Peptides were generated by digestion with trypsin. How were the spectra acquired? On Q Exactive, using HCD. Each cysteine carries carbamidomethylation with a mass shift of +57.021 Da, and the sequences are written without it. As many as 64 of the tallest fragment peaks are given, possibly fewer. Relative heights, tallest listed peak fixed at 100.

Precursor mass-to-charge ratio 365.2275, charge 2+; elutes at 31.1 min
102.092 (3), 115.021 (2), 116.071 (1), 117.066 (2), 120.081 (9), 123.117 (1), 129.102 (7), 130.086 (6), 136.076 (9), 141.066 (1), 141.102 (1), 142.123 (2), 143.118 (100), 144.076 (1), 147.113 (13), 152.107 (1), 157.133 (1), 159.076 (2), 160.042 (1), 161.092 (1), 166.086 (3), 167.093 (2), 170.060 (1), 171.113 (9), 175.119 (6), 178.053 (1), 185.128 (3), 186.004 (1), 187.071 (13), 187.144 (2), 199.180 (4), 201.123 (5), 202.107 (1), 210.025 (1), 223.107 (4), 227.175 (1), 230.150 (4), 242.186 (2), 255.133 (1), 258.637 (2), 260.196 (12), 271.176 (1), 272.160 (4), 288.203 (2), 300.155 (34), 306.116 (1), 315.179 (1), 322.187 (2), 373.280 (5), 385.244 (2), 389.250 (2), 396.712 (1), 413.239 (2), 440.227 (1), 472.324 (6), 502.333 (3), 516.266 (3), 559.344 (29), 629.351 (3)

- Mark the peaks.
  147.113  y1
260.196  y2
373.280  y3
559.344  y5
171.113  b2
129.102  y1-H2O
130.086  y1-NH3
242.186  y2-H2O
143.118  a2
159.076  internal GE-CO
187.071  internal GE
199.180  internal LI-CO
227.175  internal LI
300.155  internal IGE
413.239  internal IGEL

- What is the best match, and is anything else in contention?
  GIGELIK, 0.95

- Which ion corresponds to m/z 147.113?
  m/z 147.113 represents y1, namely the last residue (K), charge 1+.

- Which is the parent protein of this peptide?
  Reverse transcriptase domain-containing protein (A0A1I8I7C3), residues 974 to 980 (shared; other genes: 6).

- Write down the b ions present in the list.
  b2.